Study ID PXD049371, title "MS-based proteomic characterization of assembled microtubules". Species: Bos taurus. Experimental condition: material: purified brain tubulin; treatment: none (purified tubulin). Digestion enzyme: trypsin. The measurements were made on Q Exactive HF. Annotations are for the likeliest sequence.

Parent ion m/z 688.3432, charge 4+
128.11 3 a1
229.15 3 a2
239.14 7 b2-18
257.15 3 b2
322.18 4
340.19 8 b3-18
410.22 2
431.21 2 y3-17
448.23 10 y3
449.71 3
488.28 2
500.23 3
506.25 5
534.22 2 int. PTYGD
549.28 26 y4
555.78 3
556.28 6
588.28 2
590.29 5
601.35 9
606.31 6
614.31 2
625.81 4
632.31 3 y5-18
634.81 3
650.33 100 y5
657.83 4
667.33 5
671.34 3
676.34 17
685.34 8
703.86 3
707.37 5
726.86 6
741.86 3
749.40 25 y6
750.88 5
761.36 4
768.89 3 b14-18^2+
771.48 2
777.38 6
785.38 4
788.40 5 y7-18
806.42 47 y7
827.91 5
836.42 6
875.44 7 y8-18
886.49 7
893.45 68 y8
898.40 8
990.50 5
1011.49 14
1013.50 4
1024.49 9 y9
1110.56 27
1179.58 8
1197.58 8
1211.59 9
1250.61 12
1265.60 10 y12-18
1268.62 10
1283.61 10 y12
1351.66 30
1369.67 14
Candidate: [Acetyl]-LTTPTYGDLNHLVSATMSGVTTC[Carbamidomethyl]LR
Match confidence: fairly confident, 90%
Molecular formula: C117H192N32O40S2; Cleavages seen: 9 of 24; Measured neutral mass: 2749.344 Da